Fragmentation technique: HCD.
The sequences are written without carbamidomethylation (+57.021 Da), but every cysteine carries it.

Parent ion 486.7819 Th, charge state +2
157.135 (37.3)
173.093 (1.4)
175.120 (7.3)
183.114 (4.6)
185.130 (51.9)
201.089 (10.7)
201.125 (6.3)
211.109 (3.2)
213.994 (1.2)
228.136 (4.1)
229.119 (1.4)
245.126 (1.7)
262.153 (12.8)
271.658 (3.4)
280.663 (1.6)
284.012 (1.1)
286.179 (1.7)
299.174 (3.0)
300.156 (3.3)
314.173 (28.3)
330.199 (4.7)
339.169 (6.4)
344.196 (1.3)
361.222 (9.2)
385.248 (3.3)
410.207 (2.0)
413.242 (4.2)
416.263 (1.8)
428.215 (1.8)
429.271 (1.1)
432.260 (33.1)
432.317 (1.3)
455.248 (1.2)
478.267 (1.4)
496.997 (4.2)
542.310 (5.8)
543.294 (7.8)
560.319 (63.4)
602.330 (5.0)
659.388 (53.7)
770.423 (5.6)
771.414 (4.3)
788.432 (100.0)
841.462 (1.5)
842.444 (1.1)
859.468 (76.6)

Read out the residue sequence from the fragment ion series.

The precursor sits at m/z 486.7819 with charge 2+, so the neutral mass is 971.549 Da.

y ions, from the C-terminus, starting at water plus a proton (19.018):
y1 175.120: +156.102 = R
y2 262.153: +87.033 = S
y3 361.222: +99.069 = V
y4 432.260: +71.038 = A
y5 560.319: +128.059 = Q
y6 659.388: +99.069 = V
y7 788.432: +129.044 = E
y8 859.468: +71.036 = A
Beyond the last y ion, up to the whole peptide (MH+): 113.09 = L/I

In the b series, reading runs from the N-terminus and begins at a proton (1.007):
b2 185.130: +184.123 = possibly A + L/I (order not shown)
b3 314.173: +129.043 = E
b4 413.242: +99.069 = V

Match: IAEVQAVSR, calculated mass 971.540 Da. Telling L from I takes more than these masses.

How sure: very strong, 99%
Ions assigned:
175.12  y1 +R
262.15  y2 +S
361.22  y3 +V
432.26  y4 +A
560.32  y5 +Q
280.66  y5^2
659.39  y6 +V
330.20  y6^2
788.43  y7 +E
859.47  y8 +A
185.13  b2 +IA
314.17  b3 +E
413.24  b4 +V
245.13  y2-NH3
344.20  y3-NH3
542.31  y5-H2O
543.29  y5-NH3
271.66  y5-H2O^2
770.42  y7-H2O
841.46  y8-H2O
842.44  y8-NH3
157.14  a2
286.18  a3
385.25  a4
478.27  precursor-NH3^2
173.09  internal AE-CO
201.09  internal AE
201.13  internal EV-CO
211.11  internal EV-H2O
228.14  internal VQ
229.12  internal EV
299.17  internal VQA
300.16  internal AEV
428.22  internal AEVQ